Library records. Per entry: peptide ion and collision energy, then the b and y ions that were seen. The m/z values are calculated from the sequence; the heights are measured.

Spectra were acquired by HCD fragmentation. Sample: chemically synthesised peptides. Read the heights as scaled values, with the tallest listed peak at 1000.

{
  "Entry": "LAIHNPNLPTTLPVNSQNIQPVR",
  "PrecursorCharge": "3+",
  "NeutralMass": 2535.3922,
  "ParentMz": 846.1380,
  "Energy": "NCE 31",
  "peaks": [[175.119, 146, "y1"], [185.128, 59, "b2"], [371.240, 374, "y3"], [380.709, 40, "b7^2"], [435.271, 54, "b4"], [437.251, 61, "b8^2"], [499.299, 160, "y4"], [549.314, 267, "b5"], [577.817, 135, "y10^2"], [612.383, 69, "y5"], [626.344, 198, "y11^2"], [682.886, 41, "y12^2"], [726.426, 136, "y6"], [760.410, 152, "b7"], [854.484, 94, "y7"], [873.494, 555, "b8"], [941.516, 147, "y8"], [1055.559, 346, "y9"], [1154.628, 220, "y10"], [1172.642, 59, "b11"], [1251.680, 1000, "y11"], [1285.726, 127, "b12"], [1465.812, 22, "y13"]]
}

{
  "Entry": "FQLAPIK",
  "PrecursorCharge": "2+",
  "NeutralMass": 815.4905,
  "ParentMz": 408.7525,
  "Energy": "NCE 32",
  "peaks": [[147.113, 285, "y1"], [260.197, 95, "y2"], [276.134, 258, "b2"], [357.250, 1000, "y3"], [389.218, 37, "b3"], [428.287, 324, "y4"], [460.255, 17, "b4"], [541.371, 407, "y5"], [557.308, 5, "b5"], [669.429, 94, "y6"]]
}

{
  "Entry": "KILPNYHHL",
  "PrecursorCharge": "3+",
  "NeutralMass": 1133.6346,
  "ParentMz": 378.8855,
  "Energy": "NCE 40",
  "peaks": [[132.102, 101, "y1"], [136.078, 632, "immonium Y"], [242.186, 59, "b2"], [269.161, 1000, "y2"], [285.145, 18, "y4^2"], [355.270, 224, "b3"], [390.693, 99, "y6^2"], [406.220, 214, "y3"], [452.323, 19, "b4"], [566.366, 12, "b5"], [569.283, 47, "y4"], [683.326, 114, "y5"], [780.379, 88, "y6"]]
}

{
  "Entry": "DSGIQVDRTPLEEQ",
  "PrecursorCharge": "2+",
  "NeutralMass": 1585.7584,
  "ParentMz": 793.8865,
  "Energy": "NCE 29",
  "peaks": [[147.076, 1000, "y1"], [203.066, 64, "b2"], [260.088, 372, "b3"], [276.119, 338, "y2"], [373.172, 450, "b4"], [405.162, 135, "y3"], [436.217, 10, "b8^2"], [486.741, 30, "b9^2"], [501.230, 188, "b5"], [518.246, 30, "y4"], [535.267, 50, "b10^2"], [591.809, 55, "b11^2"], [600.299, 151, "b6"], [607.804, 24, "y10^2"], [615.298, 603, "y5"], [656.331, 114, "b12^2"], [715.326, 17, "b7"], [716.346, 102, "y6"], [720.852, 64, "b13^2"], [871.427, 216, "b8"], [872.447, 212, "y7"], [972.474, 636, "b9"], [987.474, 585, "y8"], [1069.527, 86, "b10"], [1086.543, 543, "y9"], [1182.611, 443, "b11"], [1214.601, 633, "y10"], [1311.654, 583, "b12"], [1327.685, 11, "y11"], [1384.707, 10, "y12"], [1440.697, 178, "b13"]]
}

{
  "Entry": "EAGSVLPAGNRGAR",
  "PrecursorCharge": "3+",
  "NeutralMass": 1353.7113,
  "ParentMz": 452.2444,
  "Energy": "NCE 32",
  "peaks": [[175.119, 42, "y1"], [201.087, 24, "b2"], [246.156, 1, "y2"], [258.108, 3, "b3"], [287.164, 4, "y5^2"], [303.178, 14, "y3"], [315.675, 17, "y6^2"], [345.140, 2, "b4"], [351.194, 34, "y7^2"], [399.720, 1000, "y8^2"], [444.209, 1, "b5"], [456.262, 590, "y9^2"], [459.279, 4, "y4"], [505.796, 234, "y10^2"], [549.312, 86, "y11^2"], [573.322, 1, "y5"], [577.823, 344, "y12^2"], [613.342, 73, "y13^2"], [630.343, 7, "y6"], [701.380, 13, "y7"], [782.404, 19, "b9"], [798.433, 47, "y8"], [911.517, 3, "y9"]]
}

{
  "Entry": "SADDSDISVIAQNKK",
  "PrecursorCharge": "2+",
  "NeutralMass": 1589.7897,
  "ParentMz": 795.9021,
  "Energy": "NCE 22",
  "peaks": [[147.113, 186, "y1"], [159.076, 142, "b2"], [274.103, 143, "b3"], [275.208, 83, "y2"], [389.130, 151, "b4"], [389.251, 186, "y3"], [476.162, 120, "b5"], [517.309, 228, "y4"], [588.346, 804, "y5"], [591.189, 622, "b6"], [601.841, 323, "y11^2"], [659.354, 285, "y12^2"], [701.430, 745, "y6"], [704.273, 310, "b7"], [716.868, 583, "y13^2"], [791.305, 148, "b8"], [800.499, 373, "y7"], [887.531, 1000, "y8"], [890.374, 160, "b9"], [1000.615, 394, "y9"], [1003.458, 149, "b10"], [1115.642, 294, "y10"], [1202.674, 152, "y11"], [1317.701, 108, "y12"], [1432.728, 69, "y13"]]
}

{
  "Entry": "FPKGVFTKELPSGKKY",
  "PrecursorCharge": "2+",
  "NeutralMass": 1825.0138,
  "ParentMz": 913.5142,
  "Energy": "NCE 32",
  "peaks": [[182.081, 15, "y1"], [245.128, 402, "b2"], [310.176, 859, "y2"], [373.223, 364, "b3"], [430.245, 314, "b4"], [438.271, 120, "y3"], [495.293, 128, "y4"], [529.313, 495, "b5"], [574.329, 23, "b10^2"], [582.325, 57, "y5"], [676.382, 253, "b6"], [679.377, 1000, "y6"], [727.406, 85, "y13^2"], [758.930, 281, "b14^2"], [777.429, 150, "b7"], [791.454, 324, "y14^2"], [792.461, 411, "y7"], [822.977, 329, "b15^2"], [839.980, 443, "y15^2"], [905.524, 246, "b8"], [921.504, 143, "y8"], [1034.567, 133, "b9"], [1049.599, 128, "y9"], [1147.651, 437, "b10"], [1150.647, 210, "y10"], [1244.704, 32, "b11"], [1297.715, 403, "y11"], [1331.736, 31, "b12"], [1388.757, 54, "b13"], [1396.783, 68, "y12"], [1453.805, 345, "y13"], [1516.852, 63, "b14"], [1581.900, 148, "y14"]]
}

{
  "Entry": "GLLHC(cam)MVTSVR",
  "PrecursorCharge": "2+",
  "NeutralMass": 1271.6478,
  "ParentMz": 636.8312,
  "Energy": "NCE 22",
  "peaks": [[171.113, 47, "b2"], [175.119, 88, "y1"], [284.197, 82, "b3"], [361.219, 72, "y3"], [421.256, 274, "b4"], [462.267, 122, "y4"], [495.236, 1000, "y8^2"], [551.778, 575, "y9^2"], [561.336, 69, "y5"], [581.286, 108, "b5"], [608.320, 39, "y10^2"], [692.376, 149, "y6"], [712.327, 57, "b6"], [811.395, 102, "b7"], [852.407, 468, "y7"], [912.443, 67, "b8"], [989.466, 259, "y8"], [1098.543, 35, "b10"]]
}

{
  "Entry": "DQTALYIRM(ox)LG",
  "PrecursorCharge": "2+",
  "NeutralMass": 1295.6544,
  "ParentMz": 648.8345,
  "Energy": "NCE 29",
  "peaks": [[189.123, 50, "y2"], [244.093, 1000, "b2"], [336.159, 61, "y3"], [345.140, 359, "b3"], [384.707, 14, "y6^2"], [416.178, 278, "b4"], [441.249, 47, "y7^2"], [476.768, 8, "y8^2"], [481.259, 29, "b8^2"], [492.260, 439, "y4"], [527.292, 19, "y9^2"], [529.262, 176, "b5"], [554.776, 71, "b9^2"], [605.344, 493, "y5"], [692.325, 81, "b6"], [768.407, 985, "y6"], [805.409, 14, "b7"], [881.491, 733, "y7"], [952.528, 490, "y8"], [961.510, 60, "b8"], [1053.576, 566, "y9"], [1108.546, 71, "b9"]]
}

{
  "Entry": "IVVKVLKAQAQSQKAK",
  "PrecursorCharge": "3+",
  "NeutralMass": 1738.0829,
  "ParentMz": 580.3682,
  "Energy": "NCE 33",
  "peaks": [[147.113, 1000, "y1"], [213.160, 556, "b2"], [218.150, 199, "y2"], [544.315, 194, "y10^2"], [561.336, 176, "y5"], [600.857, 203, "y11^2"], [650.391, 448, "y12^2"], [714.438, 578, "y13^2"], [760.431, 144, "y7"], [763.972, 508, "y14^2"], [813.507, 175, "y15^2"], [959.527, 229, "y9"]]
}